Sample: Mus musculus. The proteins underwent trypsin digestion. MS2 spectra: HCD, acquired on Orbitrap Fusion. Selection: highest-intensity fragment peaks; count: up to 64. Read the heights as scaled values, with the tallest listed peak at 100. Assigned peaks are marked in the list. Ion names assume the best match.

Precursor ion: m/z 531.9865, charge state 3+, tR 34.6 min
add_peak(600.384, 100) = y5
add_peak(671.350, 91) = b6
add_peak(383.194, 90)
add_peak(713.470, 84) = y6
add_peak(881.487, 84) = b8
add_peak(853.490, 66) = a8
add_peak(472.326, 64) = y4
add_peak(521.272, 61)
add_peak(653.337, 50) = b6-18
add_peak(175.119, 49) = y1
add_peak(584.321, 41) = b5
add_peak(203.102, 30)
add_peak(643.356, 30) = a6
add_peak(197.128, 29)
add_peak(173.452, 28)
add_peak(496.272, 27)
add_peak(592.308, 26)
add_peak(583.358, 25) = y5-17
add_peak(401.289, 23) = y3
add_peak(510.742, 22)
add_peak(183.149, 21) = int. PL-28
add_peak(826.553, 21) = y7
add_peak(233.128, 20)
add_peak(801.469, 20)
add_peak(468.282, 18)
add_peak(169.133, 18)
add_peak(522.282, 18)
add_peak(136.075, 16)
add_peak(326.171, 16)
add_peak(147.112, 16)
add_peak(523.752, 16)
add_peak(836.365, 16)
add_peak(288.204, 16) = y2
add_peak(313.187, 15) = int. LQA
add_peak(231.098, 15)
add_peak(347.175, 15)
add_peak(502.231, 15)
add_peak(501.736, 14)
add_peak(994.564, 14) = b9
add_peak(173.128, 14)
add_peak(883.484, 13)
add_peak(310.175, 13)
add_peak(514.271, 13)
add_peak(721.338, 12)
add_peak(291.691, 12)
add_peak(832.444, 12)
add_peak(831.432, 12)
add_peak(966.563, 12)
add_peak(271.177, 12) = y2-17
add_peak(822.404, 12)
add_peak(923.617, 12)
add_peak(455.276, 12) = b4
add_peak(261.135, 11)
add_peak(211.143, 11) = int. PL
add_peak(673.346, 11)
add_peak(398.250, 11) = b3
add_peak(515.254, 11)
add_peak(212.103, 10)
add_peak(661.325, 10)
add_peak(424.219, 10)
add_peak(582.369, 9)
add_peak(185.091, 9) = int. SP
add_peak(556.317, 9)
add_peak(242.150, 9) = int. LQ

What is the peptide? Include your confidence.
RLQGESPLLQALIR, probability 0.99

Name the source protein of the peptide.
Nuclear receptor-interacting protein 2 (Nrip2, Q9JHR9), residues 80 to 93; it is shared, with other genes numbering 1.

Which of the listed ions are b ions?
b3, b4, b5, b6, b8 and b9.

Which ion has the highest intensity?
m/z 600.384 is assigned as y5, that is, the last 5 residues (QALIR), charge 1+.